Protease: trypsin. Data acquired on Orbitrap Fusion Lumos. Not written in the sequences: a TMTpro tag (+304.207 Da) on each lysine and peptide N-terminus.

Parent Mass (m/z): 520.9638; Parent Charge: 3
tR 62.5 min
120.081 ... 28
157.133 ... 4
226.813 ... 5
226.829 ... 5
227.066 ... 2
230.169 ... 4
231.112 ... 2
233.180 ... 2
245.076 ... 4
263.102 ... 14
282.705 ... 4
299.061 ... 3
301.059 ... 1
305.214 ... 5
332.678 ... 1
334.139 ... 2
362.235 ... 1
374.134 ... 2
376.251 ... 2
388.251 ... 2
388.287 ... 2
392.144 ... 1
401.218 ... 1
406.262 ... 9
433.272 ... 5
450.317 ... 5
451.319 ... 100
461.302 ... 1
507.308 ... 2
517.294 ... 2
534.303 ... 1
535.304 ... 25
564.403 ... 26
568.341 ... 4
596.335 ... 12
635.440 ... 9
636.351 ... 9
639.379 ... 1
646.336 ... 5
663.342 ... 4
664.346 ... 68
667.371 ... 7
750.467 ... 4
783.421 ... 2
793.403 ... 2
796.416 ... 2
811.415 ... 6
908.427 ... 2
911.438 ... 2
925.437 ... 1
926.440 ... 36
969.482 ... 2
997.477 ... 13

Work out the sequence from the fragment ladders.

The precursor, m/z 520.9638 with charge state 3+, has neutral mass 1559.870 Da.

y ladder, read from the C-terminal end, beginning with water plus a proton (19.018):
y1 451.319: +432.301 = K(+304.21)
y2 564.403: +113.084 = L/I
y3 635.440: +71.037 = A
y4 750.467: +115.027 = D
Delta (MH+ - last y): 810.41 = a gap (residues unknown)

Series: b; read from: N-terminus; start: a proton (1.007):
b1 406.262: +405.255 = T with the terminal +304.21
b2 535.304: +129.042 = E
b3 664.346: +129.042 = E
b4 811.415: +147.069 = F
b5 926.440: +115.025 = D
b6 997.477: +71.037 = A
Remainder from the last b ion to MH+ minus water: 545.39 = a gap (could be K(+304.21) + L/I, in either order)

We match the spectrum to TEEFDAIK, calculated mass 1559.869 Da. The ladders do not distinguish L from I.

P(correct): 99%
Labelled peaks:
| m/z | ion |
|---|---|
| 451.319 | y1 |
| 564.403 | y2 |
| 282.705 | y2²⁺ |
| 635.440 | y3 |
| 750.467 | y4 |
| 406.262 | b1 |
| 535.304 | b2 |
| 664.346 | b3 |
| 811.415 | b4 |
| 926.440 | b5 |
| 997.477 | b6 |
| 517.294 | b2-H2O |
| 646.336 | b3-H2O |
| 793.403 | b4-H2O |
| 908.427 | b5-H2O |
| 507.308 | a2 |
| 636.351 | a3 |
| 783.421 | a4 |
| 969.482 | a6 |
| 263.102 | internal-FD |
| 334.139 | internal-FDA |
| 374.134 | internal-EFD-H2O |
| 392.144 | internal-EFD |
| 120.081 | F immonium |
| 305.214 | whole tag |